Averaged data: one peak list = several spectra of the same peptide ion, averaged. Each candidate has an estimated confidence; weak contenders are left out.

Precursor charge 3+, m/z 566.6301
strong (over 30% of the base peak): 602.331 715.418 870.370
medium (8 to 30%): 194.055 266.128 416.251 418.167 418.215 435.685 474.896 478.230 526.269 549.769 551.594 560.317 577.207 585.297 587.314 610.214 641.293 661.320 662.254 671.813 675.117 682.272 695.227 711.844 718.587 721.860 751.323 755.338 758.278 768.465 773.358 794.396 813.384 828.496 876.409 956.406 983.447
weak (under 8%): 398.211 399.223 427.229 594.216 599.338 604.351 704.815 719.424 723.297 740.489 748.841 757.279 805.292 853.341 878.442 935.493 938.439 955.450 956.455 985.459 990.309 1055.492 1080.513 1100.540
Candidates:
  IFHGADNDILWLQR - 99%
Mods: none
Calculated monoisotopic mass: 1696.8685 Da
Order not shown by the fragments: I1-H3, G4-A5, L12-R14
What each peak is: {"b3": 398.211, "y3-NH3": 399.223, "y3": 416.251, "b8^2": 435.685, "b5": 526.269, "y4-NH3": 585.297, "y4": 602.331, "b6": 641.293, "y5": 715.418, "b7": 755.338, "y6": 828.496, "b8-NH3": 853.341, "b8": 870.370, "a9": 955.450, "a9 iso1": 956.455, "b9": 983.447}

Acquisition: This sample is of Zea mays origin. Fragmentation method: CID.